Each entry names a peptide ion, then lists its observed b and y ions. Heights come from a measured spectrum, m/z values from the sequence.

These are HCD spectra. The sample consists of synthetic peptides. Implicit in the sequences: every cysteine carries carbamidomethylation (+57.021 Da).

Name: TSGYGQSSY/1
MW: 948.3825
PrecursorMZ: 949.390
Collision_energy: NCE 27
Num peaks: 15
182.081 21 y1
189.087 9 b2
246.108 24 b3
269.113 21 y2
356.145 54 y3
409.172 46 b4
466.193 63 b5
484.204 49 y4
541.225 71 y5
594.252 100 b6
681.284 76 b7
704.289 46 y6
761.310 79 y7
768.316 39 b8
848.342 20 y8

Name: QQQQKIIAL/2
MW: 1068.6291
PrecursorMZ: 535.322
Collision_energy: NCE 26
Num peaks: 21
132.102 38 y1
203.139 100 y2
257.124 22 b2
316.223 17 y3
321.172 3 b5^2+
377.714 31 b6^2+
385.183 8 b3
407.263 4 y7^2+
429.307 2 y4
434.256 20 b7^2+
469.775 29 b8^2+
471.293 2 y8^2+
513.242 8 b4
557.402 12 y5
641.337 11 b5
685.461 12 y6
754.421 32 b6
813.519 20 y7
867.505 32 b7
938.542 6 b8
941.578 1 y8

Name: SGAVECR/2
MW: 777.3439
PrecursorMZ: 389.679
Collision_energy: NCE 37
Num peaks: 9
145.061 100 b2
175.119 42 y1
216.098 33 b3
282.134 2 y4^2+
335.150 92 y2
464.192 92 y3
563.261 68 y4
634.298 34 y5
691.319 23 y6

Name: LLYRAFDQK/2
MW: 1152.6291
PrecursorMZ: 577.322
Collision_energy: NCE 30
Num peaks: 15
147.113 15 y1
227.175 7 b2
275.171 28 y2
390.198 3 y3
464.238 3 y7^2+
520.780 6 y8^2+
537.267 1 y4
546.340 3 b4
608.304 2 y5
617.377 2 b5
764.445 8 b6
879.472 100 b7
927.468 13 y7
1007.531 18 b8
1040.552 4 y8

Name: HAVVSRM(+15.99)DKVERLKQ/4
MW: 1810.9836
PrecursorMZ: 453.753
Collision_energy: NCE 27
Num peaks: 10
147.076 54 y1
209.103 46 b2
386.737 8 y6^2+
450.785 31 y7^2+
456.721 31 b8^2+
520.769 8 b9^2+
535.303 77 y13^3+
555.979 100 b14^3+
558.982 77 y14^3+
673.399 15 y5

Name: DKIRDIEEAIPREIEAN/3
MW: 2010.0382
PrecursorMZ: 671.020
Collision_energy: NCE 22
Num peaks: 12
133.061 30 y1
204.098 10 y2
414.714 15 y7^2+
435.738 5 b7^2+
500.259 10 b8^2+
535.777 50 b9^2+
592.320 100 b10^2+
828.421 55 y7
839.960 15 b14^2+
904.481 30 b15^2+
940.000 50 b16^2+
1070.548 5 b9

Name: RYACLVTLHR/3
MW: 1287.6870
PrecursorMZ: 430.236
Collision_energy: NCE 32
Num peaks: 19
156.593 3 y2^2+
175.119 31 y1
213.135 3 y3^2+
263.658 6 y4^2+
276.123 7 b4^2+
312.178 21 y2
313.193 3 y5^2+
320.172 4 b2
332.665 1 b5^2+
391.209 23 b3
425.262 24 y3
432.723 3 b7^2+
526.310 100 y4
551.240 70 b4
625.378 25 y5
664.324 38 b5
738.462 3 y6
763.392 5 b6
864.440 1 b7

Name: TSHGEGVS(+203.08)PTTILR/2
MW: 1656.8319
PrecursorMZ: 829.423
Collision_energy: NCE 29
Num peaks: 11
175.119 25 y1
326.146 100 b3
383.167 16 b4
512.210 64 b5
569.231 19 b6
668.300 63 b7
700.435 51 y6
735.383 67 y12^2+
990.547 19 y7
1146.636 56 y9
1332.701 57 y11